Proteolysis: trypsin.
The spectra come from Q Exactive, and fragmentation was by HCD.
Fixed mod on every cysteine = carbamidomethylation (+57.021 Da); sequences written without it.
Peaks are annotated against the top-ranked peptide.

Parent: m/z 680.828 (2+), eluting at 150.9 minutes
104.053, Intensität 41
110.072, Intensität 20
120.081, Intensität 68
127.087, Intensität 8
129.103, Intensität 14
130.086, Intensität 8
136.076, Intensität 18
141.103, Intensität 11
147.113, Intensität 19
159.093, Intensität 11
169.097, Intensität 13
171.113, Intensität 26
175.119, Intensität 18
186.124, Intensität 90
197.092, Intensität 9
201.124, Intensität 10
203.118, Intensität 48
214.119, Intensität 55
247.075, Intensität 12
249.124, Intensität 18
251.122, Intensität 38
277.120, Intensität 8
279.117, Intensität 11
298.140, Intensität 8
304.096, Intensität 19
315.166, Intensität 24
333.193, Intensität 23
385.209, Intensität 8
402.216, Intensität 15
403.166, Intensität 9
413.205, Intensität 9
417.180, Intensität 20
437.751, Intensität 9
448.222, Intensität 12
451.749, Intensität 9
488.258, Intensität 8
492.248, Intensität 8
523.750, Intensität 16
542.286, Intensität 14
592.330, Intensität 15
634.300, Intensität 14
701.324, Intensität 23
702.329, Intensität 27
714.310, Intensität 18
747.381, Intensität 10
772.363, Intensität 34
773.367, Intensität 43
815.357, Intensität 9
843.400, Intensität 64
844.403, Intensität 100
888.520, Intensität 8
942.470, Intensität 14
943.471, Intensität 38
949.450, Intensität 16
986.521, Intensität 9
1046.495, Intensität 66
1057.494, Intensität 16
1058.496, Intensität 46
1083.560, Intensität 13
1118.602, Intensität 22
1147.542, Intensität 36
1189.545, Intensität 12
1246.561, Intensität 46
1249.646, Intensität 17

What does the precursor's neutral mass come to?
The calculation (m/z − 1.00728) × 2 returns 1359.641 Da.

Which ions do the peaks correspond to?
y1-H2O 129.103
y1-NH3 130.086
y1 147.113
imm W 159.093
a2 186.124
b2-NH3 197.092
b2 214.119
b3-NH3 298.140
b3 315.166
y2 333.193
int VTPS 385.209
int PSDL 413.205
y3 448.222
y8++ 523.750
y4 634.300
int PSDLWD 714.310
y5 747.381
y6-H2O 844.403
y7 949.450
y8 1046.495
y9 1147.542

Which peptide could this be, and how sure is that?
NVTPSDLWDWK - 0.99